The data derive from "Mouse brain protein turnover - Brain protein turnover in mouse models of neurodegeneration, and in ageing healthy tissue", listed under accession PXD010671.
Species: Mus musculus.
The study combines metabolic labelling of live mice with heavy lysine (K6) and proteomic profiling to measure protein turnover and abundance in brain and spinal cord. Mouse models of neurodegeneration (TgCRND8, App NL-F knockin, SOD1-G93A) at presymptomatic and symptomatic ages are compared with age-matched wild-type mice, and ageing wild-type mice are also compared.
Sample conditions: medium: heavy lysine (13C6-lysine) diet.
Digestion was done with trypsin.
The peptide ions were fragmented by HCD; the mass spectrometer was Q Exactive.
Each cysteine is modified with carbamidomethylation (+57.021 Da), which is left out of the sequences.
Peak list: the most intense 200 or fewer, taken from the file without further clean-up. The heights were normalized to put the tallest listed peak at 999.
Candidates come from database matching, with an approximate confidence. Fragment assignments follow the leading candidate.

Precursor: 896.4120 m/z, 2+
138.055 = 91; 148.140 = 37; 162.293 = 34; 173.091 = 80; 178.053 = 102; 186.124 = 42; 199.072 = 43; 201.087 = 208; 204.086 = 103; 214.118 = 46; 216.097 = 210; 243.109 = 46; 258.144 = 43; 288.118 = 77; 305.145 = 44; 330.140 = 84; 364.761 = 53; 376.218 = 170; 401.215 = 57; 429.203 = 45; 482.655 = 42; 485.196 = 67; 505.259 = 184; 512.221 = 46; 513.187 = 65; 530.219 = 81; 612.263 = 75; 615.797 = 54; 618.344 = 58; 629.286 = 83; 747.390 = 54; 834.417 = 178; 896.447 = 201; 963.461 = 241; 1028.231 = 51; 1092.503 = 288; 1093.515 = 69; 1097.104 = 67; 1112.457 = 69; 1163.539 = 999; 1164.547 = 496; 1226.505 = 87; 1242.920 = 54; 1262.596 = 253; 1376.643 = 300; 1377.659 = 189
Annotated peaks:
| m/z | ion |
|---|---|
| 376.218 | y3 |
| 505.259 | y4 |
| 618.344 | y5 |
| 747.390 | y6 |
| 834.417 | y7 |
| 963.461 | y8 |
| 1092.503 | y9 |
| 1163.539 | y10 |
| 1262.596 | y11 |
| 1376.643 | y12 |
| 201.087 | b2 |
| 288.118 | b3 |
| 530.219 | b5 |
| 629.286 | b6 |
| 258.144 | y2-NH3 |
| 513.187 | b5-NH3 |
| 612.263 | b6-NH3 |
| 173.091 | a2 |
| 186.124 | internal NV-CO |
| 214.118 | internal NV |
| 216.097 | internal SQ |
| 243.109 | internal QN |
| 330.140 | internal SQN |
| 1093.515 | y9 iso1 |
| 1164.547 | y10 iso1 |
Rank 1: AESQNVAEESELETQK (confidence 99%)
Molecular formula: C72H118N20O33; Monoisotopic mass: 1790.8170 Da; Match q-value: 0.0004; From protein: WD repeat-containing protein 44 (Wdr44, Q6NVE8); Position in protein: 124-139; Neutral mass: 1790.809 Da; Order not fixed by the main ion series: A1-E2, T14-K16